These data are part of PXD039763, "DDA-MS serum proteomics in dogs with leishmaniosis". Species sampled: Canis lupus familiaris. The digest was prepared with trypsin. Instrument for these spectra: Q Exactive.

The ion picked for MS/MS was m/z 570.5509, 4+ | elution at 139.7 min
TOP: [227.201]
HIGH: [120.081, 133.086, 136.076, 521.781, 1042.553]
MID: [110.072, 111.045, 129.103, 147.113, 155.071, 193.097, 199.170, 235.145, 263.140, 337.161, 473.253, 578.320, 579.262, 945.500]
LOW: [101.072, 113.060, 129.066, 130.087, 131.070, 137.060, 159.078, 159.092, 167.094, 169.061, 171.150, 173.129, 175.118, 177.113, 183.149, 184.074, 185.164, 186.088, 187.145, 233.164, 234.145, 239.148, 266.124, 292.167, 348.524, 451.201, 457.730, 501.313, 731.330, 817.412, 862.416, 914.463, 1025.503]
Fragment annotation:
ion	m/z
y1 +K	147.11
y2 +S	234.15
y8	945.50
y8^2	473.25
y9 +P	1042.55
y9^2	521.78
y10^2 +L	578.32
b2 +GQ	186.09
b4 +AH[Carbamidomethyl]	451.20
b5 +Q	579.26
b8 +PSV	862.42
y1-18	129.10
y1-17	130.09
b2-17	169.06
imm. Q	101.07
imm. H	110.07
imm. Y	136.08
Peptide: GQAH[Carbamidomethyl]QPSVYVLPPSREELSK
Assignment confidence: 0.35